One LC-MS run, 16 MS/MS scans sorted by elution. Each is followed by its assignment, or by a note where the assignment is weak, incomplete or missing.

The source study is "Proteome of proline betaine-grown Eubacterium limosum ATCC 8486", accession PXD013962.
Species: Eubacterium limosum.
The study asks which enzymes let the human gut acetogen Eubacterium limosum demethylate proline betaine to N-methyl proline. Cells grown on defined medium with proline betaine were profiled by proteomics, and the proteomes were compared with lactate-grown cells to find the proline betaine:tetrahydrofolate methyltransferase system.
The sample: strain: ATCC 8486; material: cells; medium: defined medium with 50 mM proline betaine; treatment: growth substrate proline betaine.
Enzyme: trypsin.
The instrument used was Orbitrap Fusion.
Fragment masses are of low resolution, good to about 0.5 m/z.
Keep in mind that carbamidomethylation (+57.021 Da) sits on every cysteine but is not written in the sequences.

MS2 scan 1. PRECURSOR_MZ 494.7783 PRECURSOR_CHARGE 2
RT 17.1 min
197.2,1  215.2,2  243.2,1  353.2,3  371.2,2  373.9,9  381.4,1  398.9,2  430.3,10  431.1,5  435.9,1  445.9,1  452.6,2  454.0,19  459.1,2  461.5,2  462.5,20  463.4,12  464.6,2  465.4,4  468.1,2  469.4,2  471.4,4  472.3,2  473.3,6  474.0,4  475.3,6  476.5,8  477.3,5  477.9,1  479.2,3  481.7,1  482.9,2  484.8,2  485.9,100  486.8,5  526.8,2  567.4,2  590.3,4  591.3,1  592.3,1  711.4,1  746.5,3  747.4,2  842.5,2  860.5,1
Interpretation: no confident match

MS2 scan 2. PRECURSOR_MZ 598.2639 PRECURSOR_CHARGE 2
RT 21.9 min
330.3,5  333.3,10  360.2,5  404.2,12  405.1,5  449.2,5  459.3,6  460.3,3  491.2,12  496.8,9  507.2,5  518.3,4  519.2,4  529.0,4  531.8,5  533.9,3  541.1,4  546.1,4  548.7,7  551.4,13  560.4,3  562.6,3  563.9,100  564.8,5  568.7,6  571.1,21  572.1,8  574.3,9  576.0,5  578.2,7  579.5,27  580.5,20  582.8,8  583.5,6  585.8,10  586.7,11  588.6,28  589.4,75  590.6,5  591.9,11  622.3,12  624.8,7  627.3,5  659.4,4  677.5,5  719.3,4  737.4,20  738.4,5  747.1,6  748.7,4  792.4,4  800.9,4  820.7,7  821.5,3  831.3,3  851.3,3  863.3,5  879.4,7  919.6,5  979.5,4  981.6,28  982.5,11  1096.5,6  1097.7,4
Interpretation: unknown

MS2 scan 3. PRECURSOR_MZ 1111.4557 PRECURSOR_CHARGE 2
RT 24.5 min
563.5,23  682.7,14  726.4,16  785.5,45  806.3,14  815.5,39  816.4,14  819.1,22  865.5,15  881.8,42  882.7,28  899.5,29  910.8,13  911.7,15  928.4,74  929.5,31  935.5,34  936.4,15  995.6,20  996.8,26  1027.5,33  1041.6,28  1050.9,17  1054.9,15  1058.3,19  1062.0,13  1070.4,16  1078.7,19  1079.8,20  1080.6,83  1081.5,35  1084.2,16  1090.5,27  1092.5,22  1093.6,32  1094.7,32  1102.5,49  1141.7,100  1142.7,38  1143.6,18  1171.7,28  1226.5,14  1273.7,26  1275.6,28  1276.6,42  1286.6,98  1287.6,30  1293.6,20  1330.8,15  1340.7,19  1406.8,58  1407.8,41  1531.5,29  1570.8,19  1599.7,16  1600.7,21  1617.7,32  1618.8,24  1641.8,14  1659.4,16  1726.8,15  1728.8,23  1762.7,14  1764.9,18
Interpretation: no peptide assigned

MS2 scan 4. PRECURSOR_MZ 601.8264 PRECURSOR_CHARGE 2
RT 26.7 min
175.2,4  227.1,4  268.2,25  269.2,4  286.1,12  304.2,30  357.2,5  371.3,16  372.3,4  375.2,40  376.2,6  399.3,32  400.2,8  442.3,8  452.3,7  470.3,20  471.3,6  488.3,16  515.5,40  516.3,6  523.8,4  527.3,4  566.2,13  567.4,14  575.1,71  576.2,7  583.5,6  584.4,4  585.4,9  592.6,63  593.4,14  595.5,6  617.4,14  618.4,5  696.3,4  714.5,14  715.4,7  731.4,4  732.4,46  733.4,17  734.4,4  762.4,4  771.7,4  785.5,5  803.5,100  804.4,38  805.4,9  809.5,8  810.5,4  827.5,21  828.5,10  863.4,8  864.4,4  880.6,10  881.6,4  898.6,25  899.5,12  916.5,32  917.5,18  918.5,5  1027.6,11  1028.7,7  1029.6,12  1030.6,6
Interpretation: ATLIADEIAER with an M+1 precursor 0.90
Order taken from the database: A1-T2
What each peak is: 175.2: y1, 268.2: b3-H2O, 286.1: b3 or y2-H2O, 304.2: y2, 357.2: y3-H2O, 371.3: a4, 375.2: y3, 376.2: y3 13C, 399.3: b4, 400.2: b4 13C, 442.3: a5, 452.3: b5-H2O, 470.3: b5, 488.3: y4, 515.5: y9²⁺, 567.4: b6-H2O, 585.4: b6, 592.6: parent-H2O²⁺, 617.4: y5, 618.4: y5 13C, 714.5: b7, 732.4: y6, 733.4: y6 13C, 785.5: y7-H2O, 803.5: y7, 804.4: y7 13C, 809.5: b8-H2O, 810.5: b8-H2O 13C, 827.5: b8, 828.5: b8 13C, 880.6: b9-H2O, 881.6: b9-H2O 13C, 898.6: b9, 899.5: b9 13C, 916.5: y8, 917.5: y8 13C, 1027.6: b10, 1028.7: b10 13C, 1029.6: y9, 1030.6: y9 13C

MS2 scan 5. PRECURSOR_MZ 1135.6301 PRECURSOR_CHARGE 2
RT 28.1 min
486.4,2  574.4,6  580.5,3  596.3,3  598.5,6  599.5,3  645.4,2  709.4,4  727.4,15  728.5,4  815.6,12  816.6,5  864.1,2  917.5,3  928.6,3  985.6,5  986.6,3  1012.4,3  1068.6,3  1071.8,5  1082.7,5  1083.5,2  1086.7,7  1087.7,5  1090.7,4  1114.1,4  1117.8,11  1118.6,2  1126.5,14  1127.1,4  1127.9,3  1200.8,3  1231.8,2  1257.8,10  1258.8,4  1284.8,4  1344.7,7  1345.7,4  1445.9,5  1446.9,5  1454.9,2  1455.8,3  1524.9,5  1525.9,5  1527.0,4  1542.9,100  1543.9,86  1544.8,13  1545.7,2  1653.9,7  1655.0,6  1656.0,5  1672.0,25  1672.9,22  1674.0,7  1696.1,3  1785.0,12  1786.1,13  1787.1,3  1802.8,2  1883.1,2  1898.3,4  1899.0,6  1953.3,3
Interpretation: no reliable match

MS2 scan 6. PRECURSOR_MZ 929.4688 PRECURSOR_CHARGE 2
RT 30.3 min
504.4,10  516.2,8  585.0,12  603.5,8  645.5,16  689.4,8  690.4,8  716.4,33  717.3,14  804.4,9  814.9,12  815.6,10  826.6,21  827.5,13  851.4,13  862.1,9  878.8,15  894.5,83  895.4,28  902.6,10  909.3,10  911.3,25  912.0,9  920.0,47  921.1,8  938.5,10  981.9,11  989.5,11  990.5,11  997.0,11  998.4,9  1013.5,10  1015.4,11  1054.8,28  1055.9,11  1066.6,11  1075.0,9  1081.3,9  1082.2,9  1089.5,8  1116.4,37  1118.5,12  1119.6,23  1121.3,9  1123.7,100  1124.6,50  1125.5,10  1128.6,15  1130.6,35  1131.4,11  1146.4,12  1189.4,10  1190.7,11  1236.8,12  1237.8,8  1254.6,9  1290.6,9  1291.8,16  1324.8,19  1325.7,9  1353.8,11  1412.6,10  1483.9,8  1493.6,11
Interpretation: unassigned

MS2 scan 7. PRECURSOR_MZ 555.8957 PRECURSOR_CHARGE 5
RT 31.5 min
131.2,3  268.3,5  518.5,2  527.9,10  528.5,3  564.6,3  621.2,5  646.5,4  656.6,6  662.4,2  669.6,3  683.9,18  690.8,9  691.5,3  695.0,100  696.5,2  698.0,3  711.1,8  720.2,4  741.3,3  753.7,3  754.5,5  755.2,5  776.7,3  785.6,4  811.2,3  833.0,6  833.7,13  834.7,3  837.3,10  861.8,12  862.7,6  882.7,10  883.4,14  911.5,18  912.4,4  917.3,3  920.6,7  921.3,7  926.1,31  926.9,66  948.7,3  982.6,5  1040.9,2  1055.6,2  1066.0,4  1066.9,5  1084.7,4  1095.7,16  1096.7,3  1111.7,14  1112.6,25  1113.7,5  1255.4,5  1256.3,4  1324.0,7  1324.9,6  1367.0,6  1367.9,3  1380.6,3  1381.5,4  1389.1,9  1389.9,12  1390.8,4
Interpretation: not identified

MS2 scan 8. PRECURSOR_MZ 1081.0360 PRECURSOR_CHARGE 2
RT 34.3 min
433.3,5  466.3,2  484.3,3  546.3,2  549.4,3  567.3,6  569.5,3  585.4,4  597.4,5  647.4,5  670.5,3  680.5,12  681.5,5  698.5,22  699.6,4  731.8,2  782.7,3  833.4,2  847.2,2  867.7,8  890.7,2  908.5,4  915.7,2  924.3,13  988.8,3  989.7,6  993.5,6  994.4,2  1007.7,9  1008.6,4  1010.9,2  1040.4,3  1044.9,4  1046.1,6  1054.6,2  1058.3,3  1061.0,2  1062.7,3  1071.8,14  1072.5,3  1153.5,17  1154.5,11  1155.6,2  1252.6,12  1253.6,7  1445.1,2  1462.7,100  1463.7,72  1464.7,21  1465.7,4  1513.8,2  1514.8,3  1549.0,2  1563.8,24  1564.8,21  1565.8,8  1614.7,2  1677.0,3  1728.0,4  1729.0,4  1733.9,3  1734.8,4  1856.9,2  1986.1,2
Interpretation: ALELGLTPIVCCGETLEER with an M+1 precursor 0.90
Order taken from the database: A1-E3, P8-I9, G13-E14
What each peak is: 433.3: y3, 466.3: b5-H2O, 484.3: b5, 546.3: y4, 569.5: a6, 597.4: b6, 647.4: y5, 670.5: a7, 680.5: b7-H2O, 698.5: b7, 699.6: b7 13C, 833.4: y7, 867.7: y15²⁺, 890.7: b9-H2O, 908.5: b9, 924.3: y16²⁺, 989.7: b10-H2O, 993.5: y8, 994.4: y8 13C, 1007.7: b10, 1008.6: b10 13C, 1071.8: parent-H2O²⁺, 1153.5: y9, 1154.5: y9 13C, 1252.6: y10, 1253.6: y10 13C, 1462.7: y12, 1463.7: y12 13C, 1513.8: b14, 1563.8: y13, 1564.8: y13 13C, 1614.7: b15, 1677.0: y14, 1728.0: b16, 1729.0: b16 13C, 1733.9: y15, 1734.8: y15 13C, 1856.9: b17, 1986.1: b18

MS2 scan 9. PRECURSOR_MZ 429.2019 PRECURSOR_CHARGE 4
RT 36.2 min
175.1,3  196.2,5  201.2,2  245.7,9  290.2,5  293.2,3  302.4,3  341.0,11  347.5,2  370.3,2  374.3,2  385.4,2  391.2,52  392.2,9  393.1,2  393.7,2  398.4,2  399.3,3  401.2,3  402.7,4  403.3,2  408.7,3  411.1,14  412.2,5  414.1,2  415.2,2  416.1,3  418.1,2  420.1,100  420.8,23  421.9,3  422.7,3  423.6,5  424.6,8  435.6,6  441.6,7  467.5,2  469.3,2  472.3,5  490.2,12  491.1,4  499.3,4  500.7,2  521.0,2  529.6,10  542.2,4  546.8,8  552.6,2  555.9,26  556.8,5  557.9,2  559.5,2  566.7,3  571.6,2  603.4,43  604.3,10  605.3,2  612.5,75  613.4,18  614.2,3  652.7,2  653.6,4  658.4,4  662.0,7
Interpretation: M[Oxidation]IDDGEWFTIVTDR 0.25; else M[Oxidation]IDDGEWFTLVTDR 0.25; else another sequence or form 0.50
Leucine and isoleucine cannot be told apart here.
What each peak is for the leading candidate: 175.1: y1, 245.7: y4²⁺, 290.2: y2, 391.2: y3, 392.2: y3 13C, 490.2: y4, 603.4: y5, 604.3: y5 13C, 612.5: y10²⁺

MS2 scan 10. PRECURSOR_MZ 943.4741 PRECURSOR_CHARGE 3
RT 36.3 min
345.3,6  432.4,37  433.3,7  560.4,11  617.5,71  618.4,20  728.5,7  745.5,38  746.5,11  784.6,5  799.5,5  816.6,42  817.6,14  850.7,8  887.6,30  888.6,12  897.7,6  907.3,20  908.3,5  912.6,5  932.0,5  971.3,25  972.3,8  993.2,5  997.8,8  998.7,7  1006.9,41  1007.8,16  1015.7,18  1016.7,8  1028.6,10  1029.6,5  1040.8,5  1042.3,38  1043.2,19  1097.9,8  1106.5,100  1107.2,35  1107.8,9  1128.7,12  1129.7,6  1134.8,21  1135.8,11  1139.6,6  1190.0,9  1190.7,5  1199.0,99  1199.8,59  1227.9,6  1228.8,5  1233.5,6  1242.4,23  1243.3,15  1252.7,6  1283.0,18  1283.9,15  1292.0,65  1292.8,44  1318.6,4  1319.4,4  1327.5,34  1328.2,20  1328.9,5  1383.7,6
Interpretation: not identified

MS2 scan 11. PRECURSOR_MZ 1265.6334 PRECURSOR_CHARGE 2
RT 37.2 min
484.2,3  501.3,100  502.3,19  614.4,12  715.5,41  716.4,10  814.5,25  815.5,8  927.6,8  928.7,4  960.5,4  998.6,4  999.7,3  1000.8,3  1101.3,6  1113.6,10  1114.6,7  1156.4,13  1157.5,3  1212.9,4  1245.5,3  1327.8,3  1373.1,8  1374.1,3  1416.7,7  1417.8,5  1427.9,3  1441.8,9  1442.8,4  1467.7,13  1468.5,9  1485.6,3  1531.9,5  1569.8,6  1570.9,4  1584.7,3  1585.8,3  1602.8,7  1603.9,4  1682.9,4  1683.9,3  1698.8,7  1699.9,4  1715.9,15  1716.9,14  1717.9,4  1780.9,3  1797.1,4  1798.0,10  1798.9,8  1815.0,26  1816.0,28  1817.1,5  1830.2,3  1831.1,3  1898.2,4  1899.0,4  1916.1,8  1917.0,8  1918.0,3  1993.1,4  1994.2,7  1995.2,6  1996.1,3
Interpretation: none found

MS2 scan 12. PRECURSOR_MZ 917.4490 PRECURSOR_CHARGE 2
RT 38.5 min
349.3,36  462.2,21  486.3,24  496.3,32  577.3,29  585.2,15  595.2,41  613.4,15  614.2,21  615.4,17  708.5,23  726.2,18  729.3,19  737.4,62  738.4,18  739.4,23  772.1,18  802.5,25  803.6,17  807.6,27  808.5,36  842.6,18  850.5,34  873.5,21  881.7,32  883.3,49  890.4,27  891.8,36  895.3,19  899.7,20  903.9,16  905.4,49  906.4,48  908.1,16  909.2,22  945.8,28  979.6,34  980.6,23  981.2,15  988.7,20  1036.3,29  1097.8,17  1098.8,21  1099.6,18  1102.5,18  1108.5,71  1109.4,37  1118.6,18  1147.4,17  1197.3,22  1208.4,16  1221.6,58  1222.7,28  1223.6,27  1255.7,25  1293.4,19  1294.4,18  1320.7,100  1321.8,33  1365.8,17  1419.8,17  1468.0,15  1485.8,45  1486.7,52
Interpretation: no peptide assigned

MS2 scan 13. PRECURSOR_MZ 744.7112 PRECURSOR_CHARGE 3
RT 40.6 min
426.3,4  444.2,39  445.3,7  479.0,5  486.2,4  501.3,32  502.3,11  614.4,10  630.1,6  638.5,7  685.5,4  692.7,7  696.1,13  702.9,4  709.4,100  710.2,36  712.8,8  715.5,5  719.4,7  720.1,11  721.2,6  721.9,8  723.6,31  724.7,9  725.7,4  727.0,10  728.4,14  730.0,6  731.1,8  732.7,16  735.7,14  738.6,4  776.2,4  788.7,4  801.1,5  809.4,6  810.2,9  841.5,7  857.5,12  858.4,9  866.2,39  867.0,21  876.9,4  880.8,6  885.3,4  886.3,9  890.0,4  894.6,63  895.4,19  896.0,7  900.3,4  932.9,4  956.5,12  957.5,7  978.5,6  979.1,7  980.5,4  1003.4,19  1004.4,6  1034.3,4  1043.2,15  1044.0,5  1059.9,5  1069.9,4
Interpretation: unassigned

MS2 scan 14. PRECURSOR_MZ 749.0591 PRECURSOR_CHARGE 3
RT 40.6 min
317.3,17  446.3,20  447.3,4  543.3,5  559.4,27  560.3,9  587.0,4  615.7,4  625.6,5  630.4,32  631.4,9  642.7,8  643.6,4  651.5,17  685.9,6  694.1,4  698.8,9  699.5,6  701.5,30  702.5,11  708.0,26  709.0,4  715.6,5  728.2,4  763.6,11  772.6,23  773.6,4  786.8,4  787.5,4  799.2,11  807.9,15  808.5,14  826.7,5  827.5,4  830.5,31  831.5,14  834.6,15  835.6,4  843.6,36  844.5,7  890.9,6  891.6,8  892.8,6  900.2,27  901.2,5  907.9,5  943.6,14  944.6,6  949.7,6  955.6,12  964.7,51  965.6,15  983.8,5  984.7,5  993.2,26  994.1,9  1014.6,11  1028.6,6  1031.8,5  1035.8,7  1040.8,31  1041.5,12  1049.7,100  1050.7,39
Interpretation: no peptide assigned

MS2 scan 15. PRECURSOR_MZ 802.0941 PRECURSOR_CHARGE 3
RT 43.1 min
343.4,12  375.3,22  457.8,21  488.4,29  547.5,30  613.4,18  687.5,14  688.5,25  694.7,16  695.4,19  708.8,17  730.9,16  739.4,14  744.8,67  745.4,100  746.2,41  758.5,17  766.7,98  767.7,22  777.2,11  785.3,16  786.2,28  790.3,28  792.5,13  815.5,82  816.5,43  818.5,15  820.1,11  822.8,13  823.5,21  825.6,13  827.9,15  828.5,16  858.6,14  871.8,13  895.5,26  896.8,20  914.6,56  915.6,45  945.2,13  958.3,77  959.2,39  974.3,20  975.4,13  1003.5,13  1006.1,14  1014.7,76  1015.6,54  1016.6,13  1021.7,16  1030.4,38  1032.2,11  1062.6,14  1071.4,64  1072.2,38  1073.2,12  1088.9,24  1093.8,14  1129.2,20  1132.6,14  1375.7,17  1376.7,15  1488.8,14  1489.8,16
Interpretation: none found

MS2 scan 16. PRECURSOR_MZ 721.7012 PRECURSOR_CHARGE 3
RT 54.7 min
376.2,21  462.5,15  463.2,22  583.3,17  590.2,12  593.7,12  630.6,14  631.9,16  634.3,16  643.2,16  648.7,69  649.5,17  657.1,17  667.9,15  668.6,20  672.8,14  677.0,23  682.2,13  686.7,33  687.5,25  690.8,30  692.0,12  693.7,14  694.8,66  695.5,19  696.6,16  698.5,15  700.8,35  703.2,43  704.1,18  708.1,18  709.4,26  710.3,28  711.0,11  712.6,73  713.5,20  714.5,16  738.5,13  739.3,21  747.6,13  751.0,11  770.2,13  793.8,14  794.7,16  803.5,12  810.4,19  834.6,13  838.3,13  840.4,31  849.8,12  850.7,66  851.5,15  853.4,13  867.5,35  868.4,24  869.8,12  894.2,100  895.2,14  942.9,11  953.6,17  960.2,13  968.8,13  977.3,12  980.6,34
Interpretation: no confident match